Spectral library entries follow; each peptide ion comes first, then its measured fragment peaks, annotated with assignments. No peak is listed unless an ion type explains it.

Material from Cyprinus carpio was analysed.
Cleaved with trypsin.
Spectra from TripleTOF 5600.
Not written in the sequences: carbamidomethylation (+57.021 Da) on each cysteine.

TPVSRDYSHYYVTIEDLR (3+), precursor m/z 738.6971
110.07 [317] imm. H
201.12 [85] internal VT
229.12 [114] internal DL
271.18 [117] y_2-NH3+
288.20 [995] y_2+
299.14 [85] internal YY-CO
327.13 [85] internal YY
403.23 [114] y_3+
513.25 [202] b_9-H2O++
522.25 [322] b_9++
532.27 [142] y_4+
603.78 [379] b_10++
645.36 [266] y_5+
656.34 [265] b_6+
685.31 [177] b_11++
734.86 [117] b_12++
746.39 [646] y_6+
845.47 [411] y_7+
888.43 [199] b_8-H2O+
906.44 [652] b_8+
999.48 [85] y_16-H2O++
1008.53 [1000] y_8+
1043.50 [562] b_9+
1171.61 [682] y_9+
1206.54 [57] b_10+
1468.66 [28] b_12+
Confidence in the match: confident